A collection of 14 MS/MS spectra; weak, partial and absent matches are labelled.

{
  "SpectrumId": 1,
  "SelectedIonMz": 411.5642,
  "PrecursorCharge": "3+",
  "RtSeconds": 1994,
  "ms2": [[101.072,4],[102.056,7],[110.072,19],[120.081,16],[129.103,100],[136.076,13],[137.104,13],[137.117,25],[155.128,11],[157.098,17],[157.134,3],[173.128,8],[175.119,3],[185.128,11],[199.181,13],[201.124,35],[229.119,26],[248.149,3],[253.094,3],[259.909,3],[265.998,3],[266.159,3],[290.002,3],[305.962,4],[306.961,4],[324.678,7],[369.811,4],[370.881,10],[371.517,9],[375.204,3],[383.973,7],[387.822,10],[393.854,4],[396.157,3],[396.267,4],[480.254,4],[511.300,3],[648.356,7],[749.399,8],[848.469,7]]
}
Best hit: GVVEVTHDLQK(+8.01), 99%
Interpreted peaks:
155.128,y1
396.267,y3
511.300,y4
648.356,y5
324.678,y5^2
749.399,y6
375.204,y6^2
848.469,y7
157.098,b2
137.117,y1-18
266.159,y2-17
480.254,y8-18^2
129.103,a2
173.128,int VT-28
201.124,int VT
229.119,int VE
253.094,int HD
101.072,imm. Q
102.056,imm. E
110.072,imm. H

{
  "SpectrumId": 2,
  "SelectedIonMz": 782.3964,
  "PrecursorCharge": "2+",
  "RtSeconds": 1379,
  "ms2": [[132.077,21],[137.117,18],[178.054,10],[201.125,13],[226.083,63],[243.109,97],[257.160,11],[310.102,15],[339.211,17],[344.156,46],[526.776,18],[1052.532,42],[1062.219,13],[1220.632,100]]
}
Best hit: NQTPAPSAAQTSAPSK(+8.01), 85%
Interpreted peaks:
339.211,y3
1052.532,y11
526.776,y11^2
1220.632,y13
243.109,b2
344.156,b3
137.117,y1-18
226.083,b2-17

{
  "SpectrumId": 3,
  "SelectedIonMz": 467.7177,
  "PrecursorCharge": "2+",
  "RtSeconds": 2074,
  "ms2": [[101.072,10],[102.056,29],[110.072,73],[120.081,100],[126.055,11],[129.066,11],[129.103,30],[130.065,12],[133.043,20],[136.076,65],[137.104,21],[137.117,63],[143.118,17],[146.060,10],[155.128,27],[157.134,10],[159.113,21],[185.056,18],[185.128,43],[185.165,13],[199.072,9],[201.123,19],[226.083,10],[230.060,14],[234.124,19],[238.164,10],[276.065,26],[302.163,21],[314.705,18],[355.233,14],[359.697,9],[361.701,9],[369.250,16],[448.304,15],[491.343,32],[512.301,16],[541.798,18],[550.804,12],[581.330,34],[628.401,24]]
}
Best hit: C(+57.02)DFPIM(+15.99)K(+8.01), 65%
Interpreted peaks:
155.128,y1
302.163,y2
512.301,y4
276.065,b2
137.117,y1-18
238.164,y2-64
448.304,y4-64
133.043,a1
120.081,imm. F

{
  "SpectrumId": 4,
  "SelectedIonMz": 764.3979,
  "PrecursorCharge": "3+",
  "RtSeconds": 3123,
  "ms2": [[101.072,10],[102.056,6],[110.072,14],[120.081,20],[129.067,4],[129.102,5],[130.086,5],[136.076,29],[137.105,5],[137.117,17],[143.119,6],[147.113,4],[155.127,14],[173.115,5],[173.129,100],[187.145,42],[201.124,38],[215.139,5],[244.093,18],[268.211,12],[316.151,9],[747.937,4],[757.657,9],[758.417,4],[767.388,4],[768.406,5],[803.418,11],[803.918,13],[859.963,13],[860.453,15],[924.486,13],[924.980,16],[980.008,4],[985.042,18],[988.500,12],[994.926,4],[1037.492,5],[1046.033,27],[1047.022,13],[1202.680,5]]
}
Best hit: SLDQEIAR(+10.01)PLENENQEFLK(+8.01), 90%
Interpreted peaks:
155.127,y1
268.211,y2
803.418,y13^2
859.963,y14^2
924.486,y15^2
1046.033,y17^2
201.124,b2
316.151,b3
137.117,y1-18
768.406,y6-18
980.008,y16-17^2
173.129,a2
244.093,int DQ
101.072,imm. Q
102.056,imm. E
120.081,imm. F
803.918,y13^2 13C
924.980,y15^2 13C

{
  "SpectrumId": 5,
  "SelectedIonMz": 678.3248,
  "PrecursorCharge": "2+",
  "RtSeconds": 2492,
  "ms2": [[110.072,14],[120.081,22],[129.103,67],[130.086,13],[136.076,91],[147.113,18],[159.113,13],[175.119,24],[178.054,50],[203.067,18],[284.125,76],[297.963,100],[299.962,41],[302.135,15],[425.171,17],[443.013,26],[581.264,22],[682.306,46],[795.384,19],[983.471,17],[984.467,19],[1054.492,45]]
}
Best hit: DSVASTITGVM(+31.99)DK, 85%
Interpreted peaks:
147.113,y1
425.171,y3
581.264,y5
682.306,y6
795.384,y7
983.471,y9
203.067,b2
302.135,b3
129.103,y1-18
130.086,y1-17
284.125,b3-18
984.467,y9 13C

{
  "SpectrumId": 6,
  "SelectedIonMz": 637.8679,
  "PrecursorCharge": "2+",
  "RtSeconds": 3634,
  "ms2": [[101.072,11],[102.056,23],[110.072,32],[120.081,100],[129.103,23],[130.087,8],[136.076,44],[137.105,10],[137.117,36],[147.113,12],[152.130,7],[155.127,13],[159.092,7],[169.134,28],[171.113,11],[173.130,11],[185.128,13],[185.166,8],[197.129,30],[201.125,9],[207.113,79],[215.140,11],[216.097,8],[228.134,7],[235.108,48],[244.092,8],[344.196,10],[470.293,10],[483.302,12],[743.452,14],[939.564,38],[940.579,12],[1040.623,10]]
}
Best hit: SFTPVFLGSALK(+8.01), 85%
Interpreted peaks:
155.127,y1
483.302,y5
743.452,y7
939.564,y9
470.293,y9^2
1040.623,y10
235.108,b2
137.117,y1-18
207.113,a2
169.134,int PV-28
171.113,int LG
185.128,int AL
197.129,int PV
216.097,int GSA
344.196,int PVF
120.081,imm. F

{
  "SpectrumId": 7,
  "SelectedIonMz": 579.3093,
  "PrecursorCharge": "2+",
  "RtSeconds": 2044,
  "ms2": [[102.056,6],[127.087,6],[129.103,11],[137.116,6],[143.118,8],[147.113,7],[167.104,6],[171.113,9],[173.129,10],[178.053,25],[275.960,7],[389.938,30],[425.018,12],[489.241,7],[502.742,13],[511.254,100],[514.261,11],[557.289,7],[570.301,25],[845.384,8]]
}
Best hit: not identified

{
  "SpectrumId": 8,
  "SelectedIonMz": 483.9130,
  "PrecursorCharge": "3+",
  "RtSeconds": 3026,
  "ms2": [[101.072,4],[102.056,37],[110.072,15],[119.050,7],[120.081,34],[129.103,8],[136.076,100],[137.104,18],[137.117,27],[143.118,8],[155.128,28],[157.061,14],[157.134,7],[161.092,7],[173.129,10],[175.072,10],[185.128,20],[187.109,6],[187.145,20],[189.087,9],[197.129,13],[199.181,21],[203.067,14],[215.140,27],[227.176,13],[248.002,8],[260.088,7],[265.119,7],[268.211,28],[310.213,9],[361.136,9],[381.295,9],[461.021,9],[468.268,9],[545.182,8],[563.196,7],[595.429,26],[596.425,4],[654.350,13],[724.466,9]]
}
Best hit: SDTSGDYEITLLK(+8.01), 99%
Interpreted peaks:
155.128,y1
268.211,y2
381.295,y3
595.429,y5
724.466,y6
203.067,b2
563.196,b6
137.117,y1-18
545.182,b6-18
175.072,a2
260.088,int SGD
361.136,int DTSG
102.056,imm. E
136.076,imm. Y

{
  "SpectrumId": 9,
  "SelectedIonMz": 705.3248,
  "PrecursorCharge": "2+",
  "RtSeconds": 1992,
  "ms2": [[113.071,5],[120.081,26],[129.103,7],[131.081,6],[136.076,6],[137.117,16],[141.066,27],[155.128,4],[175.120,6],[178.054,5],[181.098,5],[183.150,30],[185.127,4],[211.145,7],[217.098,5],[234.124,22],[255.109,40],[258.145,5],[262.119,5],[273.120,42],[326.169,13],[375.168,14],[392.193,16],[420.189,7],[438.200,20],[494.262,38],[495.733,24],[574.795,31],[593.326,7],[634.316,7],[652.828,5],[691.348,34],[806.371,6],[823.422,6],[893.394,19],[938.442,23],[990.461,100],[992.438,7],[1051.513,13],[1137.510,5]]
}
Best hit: no peptide assigned

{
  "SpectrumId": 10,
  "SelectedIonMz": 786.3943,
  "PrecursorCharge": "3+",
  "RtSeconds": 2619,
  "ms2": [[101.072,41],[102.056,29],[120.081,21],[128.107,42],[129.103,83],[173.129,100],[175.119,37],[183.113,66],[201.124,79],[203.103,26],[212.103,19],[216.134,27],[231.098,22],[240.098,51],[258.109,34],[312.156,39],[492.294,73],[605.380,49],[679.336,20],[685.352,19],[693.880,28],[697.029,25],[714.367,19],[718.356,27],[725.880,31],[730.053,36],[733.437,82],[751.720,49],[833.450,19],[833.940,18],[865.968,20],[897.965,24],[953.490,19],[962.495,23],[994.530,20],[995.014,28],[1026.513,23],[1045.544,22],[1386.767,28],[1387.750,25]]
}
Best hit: VTEQESK(+57.02)PVQMM(+15.99)YQIGLFR, 15% / VTEQE(+57.02)SKPVQMM(+15.99)YQIGLFR, 10% / VTEQESKPVQM(+57.02)M(+15.99)YQIGLFR, 5%
The peaks do not settle the modification site.
Interpreted peaks, assuming the first:
175.119,y1
492.294,y4
605.380,y5
733.437,y6
201.124,b2
1026.513,y8-17
183.113,b2-18
312.156,b3-18
173.129,a2
203.103,int TE-28
231.098,int TE
240.098,int EQ-18
258.109,int EQ
101.072,imm. Q
102.056,imm. E
120.081,imm. F

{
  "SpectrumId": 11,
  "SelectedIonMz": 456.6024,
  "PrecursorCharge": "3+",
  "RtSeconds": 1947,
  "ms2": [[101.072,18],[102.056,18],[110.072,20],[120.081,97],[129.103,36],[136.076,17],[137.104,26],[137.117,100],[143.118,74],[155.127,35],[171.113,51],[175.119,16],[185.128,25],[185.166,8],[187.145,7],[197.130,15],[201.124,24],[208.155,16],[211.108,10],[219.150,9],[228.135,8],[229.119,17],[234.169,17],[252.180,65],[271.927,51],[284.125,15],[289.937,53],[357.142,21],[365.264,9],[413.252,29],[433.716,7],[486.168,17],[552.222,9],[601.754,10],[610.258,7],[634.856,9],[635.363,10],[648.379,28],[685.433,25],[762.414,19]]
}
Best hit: VAVEAK(+8.01)NPADLPK(+8.01), 99%
Interpreted peaks:
155.127,y1
252.180,y2
365.264,y3
648.379,y6
762.414,y7
634.856,y12^2
171.113,b2
137.117,y1-18
234.169,y2-18
143.118,a2
284.125,int PAD
102.056,imm. E
635.363,y12^2 13C

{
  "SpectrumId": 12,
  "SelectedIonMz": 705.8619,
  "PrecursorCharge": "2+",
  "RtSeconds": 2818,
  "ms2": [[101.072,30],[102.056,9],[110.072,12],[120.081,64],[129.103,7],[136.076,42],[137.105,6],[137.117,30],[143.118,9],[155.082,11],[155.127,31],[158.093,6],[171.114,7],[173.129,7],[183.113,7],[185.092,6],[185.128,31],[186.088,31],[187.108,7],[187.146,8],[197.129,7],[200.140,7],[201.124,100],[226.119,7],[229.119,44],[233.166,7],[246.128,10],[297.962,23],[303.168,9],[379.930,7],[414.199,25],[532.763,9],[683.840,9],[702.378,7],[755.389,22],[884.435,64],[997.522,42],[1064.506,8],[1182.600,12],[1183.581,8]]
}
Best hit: DLGQIEENDLVR(+10.01), 80%
Interpreted peaks:
185.128,y1
755.389,y6
884.435,y7
997.522,y8
1182.600,y10
229.119,b2
414.199,b4
201.124,a2
143.118,int LG-28
158.093,int GQ-28
171.114,int LG
186.088,int GQ
101.072,imm. Q
102.056,imm. E

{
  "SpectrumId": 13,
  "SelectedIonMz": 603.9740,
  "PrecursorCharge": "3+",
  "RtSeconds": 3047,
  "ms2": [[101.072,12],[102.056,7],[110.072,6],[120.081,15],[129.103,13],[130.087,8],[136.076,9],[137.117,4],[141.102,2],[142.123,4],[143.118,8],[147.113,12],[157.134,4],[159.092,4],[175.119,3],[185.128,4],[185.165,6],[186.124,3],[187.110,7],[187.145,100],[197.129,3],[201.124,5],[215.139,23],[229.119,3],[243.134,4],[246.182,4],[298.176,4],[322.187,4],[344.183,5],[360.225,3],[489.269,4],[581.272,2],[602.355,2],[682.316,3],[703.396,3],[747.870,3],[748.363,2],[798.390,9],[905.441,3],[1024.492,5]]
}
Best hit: TITLEVEPSDTIENVK + a sodium ion in place of a proton (+21.982 Da) (site open), 90%
Interpreted peaks:
147.113,y1
246.182,y2
360.225,y3
489.269,y4
602.355,y5
703.396,y6
747.870,y13^2
798.390,y14^2
215.139,b2
129.103,y1-18
130.087,y1-17
682.316,y12-18^2
197.129,b2-18
298.176,b3-18
187.145,a2
201.124,int EV-28
229.119,int EV
243.134,int LE
344.183,int TLE
102.056,imm. E

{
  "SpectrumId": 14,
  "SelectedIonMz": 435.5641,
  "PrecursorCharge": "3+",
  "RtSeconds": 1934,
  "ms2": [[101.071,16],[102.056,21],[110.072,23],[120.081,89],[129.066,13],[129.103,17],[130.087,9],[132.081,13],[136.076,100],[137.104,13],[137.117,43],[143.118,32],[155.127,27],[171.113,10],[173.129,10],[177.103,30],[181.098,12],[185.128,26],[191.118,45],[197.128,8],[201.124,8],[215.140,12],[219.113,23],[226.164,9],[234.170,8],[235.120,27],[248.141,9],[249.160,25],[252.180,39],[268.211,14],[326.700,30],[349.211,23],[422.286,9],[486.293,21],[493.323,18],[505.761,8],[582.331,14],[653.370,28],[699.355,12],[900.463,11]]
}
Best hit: IYQGEDLPHPK(+8.01), 75%
Interpreted peaks:
155.127,y1
252.180,y2
486.293,y4
900.463,y8
137.117,y1-18
234.170,y2-18
505.761,y9-18^2
249.160,a2
101.071,imm. Q
102.056,imm. E
110.072,imm. H
136.076,imm. Y

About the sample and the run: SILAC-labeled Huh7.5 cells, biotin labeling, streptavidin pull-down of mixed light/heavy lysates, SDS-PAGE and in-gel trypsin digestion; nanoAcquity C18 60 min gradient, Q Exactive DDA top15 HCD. Sample conditions: organism: Homo sapiens; hepatitis C virus; strain: Huh7.5; material: cell lysate streptavidin pull-down; extract: biotinylated proteins, streptavidin enrichment, in-gel trypsin digest. The proteins underwent trypsin digestion. Instrument: Q Exactive; fragmentation: HCD.